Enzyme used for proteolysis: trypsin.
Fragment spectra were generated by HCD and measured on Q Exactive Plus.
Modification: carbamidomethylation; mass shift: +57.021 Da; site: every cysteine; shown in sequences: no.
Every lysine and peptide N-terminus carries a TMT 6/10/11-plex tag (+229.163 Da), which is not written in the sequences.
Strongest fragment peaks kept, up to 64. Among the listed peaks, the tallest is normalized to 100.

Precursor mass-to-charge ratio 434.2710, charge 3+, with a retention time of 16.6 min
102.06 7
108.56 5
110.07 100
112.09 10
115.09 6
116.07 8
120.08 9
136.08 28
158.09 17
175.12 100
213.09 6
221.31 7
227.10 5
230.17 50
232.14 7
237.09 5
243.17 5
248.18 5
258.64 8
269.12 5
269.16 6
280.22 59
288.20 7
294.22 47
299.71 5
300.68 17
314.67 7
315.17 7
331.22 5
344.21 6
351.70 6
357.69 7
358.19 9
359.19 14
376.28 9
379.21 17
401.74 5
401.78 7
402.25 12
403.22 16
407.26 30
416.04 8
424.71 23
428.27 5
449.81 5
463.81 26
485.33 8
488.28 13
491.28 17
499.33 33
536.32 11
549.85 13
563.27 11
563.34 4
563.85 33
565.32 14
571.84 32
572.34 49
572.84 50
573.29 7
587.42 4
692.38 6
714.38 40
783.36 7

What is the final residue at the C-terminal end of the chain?
Arginine, symbol R.

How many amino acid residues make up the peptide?
Number of residues: 7.

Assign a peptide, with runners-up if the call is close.
KPELAER
Assignment confidence: 90%
Lower-ranked matches: none

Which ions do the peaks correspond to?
{"Imm-E": 102.06, "Imm-R-NH3": 112.09, "y1-NH3": 158.09, "y1": 175.12, "tag ion": 230.17, "b1++": 294.22, "y6++": 357.69, "b3++": 407.26, "p-H2O+++": 428.27, "b4++": 463.81, "y4": 488.28, "b5++": 499.33, "b6++": 563.85, "b1": 587.42, "y6": 714.38}

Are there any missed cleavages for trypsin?
Missed sites: 0.

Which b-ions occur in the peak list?
b1, b3, b4, b5 and b6.

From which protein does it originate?
Trehalose 6-phosphate synthase (E8L03_05590, A0ABX6NCW7), residues 377 to 383; it is shared, with other genes numbering 1.

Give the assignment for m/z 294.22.
The peak at m/z 294.22 is b1++: the first residue (K), charge 2+.